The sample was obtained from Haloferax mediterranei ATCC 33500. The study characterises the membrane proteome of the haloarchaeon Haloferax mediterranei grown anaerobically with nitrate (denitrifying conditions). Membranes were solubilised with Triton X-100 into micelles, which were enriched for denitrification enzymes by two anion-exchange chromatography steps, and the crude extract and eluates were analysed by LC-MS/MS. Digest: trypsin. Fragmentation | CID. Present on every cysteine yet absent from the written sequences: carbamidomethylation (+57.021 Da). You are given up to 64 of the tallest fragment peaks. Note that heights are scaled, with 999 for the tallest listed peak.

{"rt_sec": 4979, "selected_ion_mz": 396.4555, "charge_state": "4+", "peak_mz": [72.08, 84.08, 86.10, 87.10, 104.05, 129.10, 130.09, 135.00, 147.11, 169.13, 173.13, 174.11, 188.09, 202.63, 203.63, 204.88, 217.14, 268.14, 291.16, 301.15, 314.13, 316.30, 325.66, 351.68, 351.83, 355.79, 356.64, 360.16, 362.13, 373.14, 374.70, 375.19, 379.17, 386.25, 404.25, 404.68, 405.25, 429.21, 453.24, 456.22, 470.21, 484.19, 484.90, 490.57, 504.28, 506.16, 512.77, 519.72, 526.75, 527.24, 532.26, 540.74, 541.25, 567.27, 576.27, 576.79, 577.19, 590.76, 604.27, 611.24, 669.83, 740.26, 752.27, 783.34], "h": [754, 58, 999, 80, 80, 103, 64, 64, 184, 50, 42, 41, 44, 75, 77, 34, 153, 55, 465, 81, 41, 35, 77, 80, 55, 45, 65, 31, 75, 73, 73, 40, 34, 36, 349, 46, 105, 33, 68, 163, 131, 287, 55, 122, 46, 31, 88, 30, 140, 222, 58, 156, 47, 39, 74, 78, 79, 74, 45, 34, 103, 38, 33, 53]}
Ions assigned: 147.11 [y1]; 291.16 [y3]; 404.25 [y4]; 202.63 [y4^2]; 456.22 [y9^2]; 512.77 [y10^2]; 576.79 [y12^2]; 669.83 [y14^2]; 360.16 [b3]; 129.10 [y1-H2O]; 130.09 [y1-NH3]; 470.21 [b5-H2O]; 541.25 [b6-H2O]; 217.14 [a2]; 72.08 [imm V]; 84.08 [imm K-NH3]; 86.10 [imm L/I]; 104.05 [imm M]
Top hit: IMDAGALGAEIVLSGK with a potassium ion in place of a proton (+37.956 Da) (unlocalised) (0.90)
Protein: Small ribosomal subunit protein uS3 (rps3P, I3R7Q3) | Precursor neutral mass: 1581.793 Da